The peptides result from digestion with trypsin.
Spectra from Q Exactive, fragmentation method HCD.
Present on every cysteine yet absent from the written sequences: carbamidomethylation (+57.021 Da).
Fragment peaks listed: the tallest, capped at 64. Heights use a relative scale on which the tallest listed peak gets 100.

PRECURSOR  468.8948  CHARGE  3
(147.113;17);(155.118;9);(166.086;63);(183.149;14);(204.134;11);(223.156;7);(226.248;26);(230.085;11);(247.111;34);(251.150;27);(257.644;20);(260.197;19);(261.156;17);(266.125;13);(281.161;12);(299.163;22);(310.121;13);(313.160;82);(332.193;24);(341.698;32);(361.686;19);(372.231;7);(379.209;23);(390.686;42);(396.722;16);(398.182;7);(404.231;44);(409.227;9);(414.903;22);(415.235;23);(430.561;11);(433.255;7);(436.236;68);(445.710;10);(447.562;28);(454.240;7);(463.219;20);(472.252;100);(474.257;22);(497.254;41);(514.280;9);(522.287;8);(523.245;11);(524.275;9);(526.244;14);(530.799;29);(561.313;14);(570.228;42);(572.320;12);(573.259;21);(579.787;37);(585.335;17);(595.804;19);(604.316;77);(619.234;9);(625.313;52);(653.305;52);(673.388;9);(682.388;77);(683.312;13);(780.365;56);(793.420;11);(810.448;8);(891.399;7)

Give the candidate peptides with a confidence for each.
VM(+15.99)IHQPLGT(+79.97)AGGK, probability 0.99

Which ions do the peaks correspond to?
| m/z | ion |
|---|---|
| 147.113 | y(1) |
| 204.134 | y(2) |
| 223.156 | int IH-CO |
| 247.111 | b(2) |
| 251.150 | int IH |
| 261.156 | y(3) |
| 266.125 | int HQ |
| 313.160 | b(5)++ |
| 332.193 | y(4) |
| 341.698 | y(8)-H3PO4++ |
| 361.686 | b(6)++ |
| 379.209 | int IHQ |
| 390.686 | y(8)++ |
| 409.227 | b(7)-H2O++ |
| 433.255 | b(4)-CH4SO |
| 436.236 | precursor-H3PO4+++ |
| 445.710 | y(9)-H2O++ |
| 447.562 | precursor-CH4SO+++ |
| 463.219 | precursor-NH3+++ |
| 472.252 | y(6)-H3PO4 |
| 474.257 | y(10)-H3PO4++ |
| 497.254 | b(4) |
| 523.245 | y(10)++ |
| 526.244 | int M(+15.99)IHQ |
| 530.799 | y(11)-H3PO4++ |
| 561.313 | b(5)-CH4SO |
| 570.228 | y(6) |
| 579.787 | y(11)++ |
| 585.335 | y(7)-H3PO4 |
| 604.316 | y(12)-H3PO4++ |
| 625.313 | b(5) |
| 653.305 | y(12)++ |
| 682.388 | y(8)-H3PO4 |
| 683.312 | y(7) |
| 780.365 | y(8) |
| 810.448 | y(9)-H3PO4 |
| 891.399 | y(9)-NH3 |

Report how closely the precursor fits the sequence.
The error is -0.5 ppm, given a calculated m/z of 468.8950.

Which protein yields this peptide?
ATP-dependent Clp protease proteolytic subunit 3, chloroplastic (CLPP3, Q9SXJ6), residues 186 to 198 (other genes whose proteins hold it: 1).